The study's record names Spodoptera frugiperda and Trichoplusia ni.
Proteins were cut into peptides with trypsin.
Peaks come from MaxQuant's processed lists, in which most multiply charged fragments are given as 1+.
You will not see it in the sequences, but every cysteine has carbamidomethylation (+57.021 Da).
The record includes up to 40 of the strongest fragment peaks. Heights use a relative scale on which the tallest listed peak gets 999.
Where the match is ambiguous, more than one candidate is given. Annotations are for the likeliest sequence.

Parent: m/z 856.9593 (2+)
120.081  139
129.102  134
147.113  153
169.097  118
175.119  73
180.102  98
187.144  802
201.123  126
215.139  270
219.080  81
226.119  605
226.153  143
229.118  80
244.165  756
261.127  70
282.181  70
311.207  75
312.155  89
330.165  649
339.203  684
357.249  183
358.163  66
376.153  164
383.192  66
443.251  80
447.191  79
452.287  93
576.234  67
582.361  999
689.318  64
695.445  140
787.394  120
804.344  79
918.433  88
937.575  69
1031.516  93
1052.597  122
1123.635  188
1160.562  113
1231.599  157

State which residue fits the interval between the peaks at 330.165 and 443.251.
Between the peaks lies a gap of 113.086, matching leucine or isoleucine (L/I), for which the residue mass is 113.084.

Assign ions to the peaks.
m/z 129.10: y1-H2O
m/z 147.11: y1
m/z 187.14: a2
m/z 201.12: ID-CO internal
m/z 215.14: b2
m/z 219.08: M(ox)A internal
m/z 226.12: PQ internal
m/z 226.15: y2-H2O
m/z 229.12: ID internal
m/z 244.17: y2
m/z 261.13: LM(ox) internal
m/z 312.16: b3-H2O
m/z 330.17: b3
m/z 339.20: LPQ internal
m/z 357.25: y3
m/z 358.16: DEL internal
m/z 376.15: DLM(ox) internal
m/z 443.25: b4
m/z 447.19: DLM(ox)A internal
m/z 452.29: LLPQ internal
m/z 582.36: y5
m/z 695.45: y6
m/z 937.58: y8
m/z 1052.60: y9
m/z 1123.64: y10

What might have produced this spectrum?
TIDLM(ox)ADELLPQIPK
Estimated probability: 0.99
Could also be: nothing close

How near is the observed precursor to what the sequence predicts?
The calculated value is m/z 856.9606, and the resulting error is -1.5 ppm.

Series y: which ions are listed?
y1, y2, y3, y5, y6, y8, y9 and y10.

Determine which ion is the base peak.
The peak at m/z 582.361 comes from y5, that is, the last 5 residues (PQIPK), charge 1+.